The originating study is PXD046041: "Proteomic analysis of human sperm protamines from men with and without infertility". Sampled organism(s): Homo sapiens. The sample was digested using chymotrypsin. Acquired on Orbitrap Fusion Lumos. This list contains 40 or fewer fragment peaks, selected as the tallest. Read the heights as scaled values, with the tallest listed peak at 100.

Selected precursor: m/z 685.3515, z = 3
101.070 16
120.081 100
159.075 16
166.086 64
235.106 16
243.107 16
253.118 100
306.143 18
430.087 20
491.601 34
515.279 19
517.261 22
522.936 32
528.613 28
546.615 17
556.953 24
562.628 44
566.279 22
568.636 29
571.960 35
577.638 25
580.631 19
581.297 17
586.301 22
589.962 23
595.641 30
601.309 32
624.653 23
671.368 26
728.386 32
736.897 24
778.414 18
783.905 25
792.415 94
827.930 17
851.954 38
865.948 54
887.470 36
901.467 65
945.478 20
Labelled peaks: 101.070 [imm(Q)], 120.081 [imm(F)], 159.075 [internal-AS], 166.086 [y1], 235.106 [y2-H2O], 243.107 [internal-NQ], 253.118 [y2], 306.143 [y3-H2O], 671.368 [b11²⁺], 728.386 [b12²⁺], 783.905 [b13-NH3²⁺], 792.415 [b13²⁺], 865.948 [b14²⁺], 901.467 [b15²⁺]
Best match: SREREQIKSLNNQFASF 0.90
Molecular formula: C88H140N28O29
Mass error: -0.7 ppm
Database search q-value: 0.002
Protein match: Keratin, type II cytoskeletal 1 (KRT1, P04264)
Protein positions: 178-194
Taxon: Homo sapiens
Precursor neutral mass: 2053.033 Da
Residues the ladder does not order: S1-N11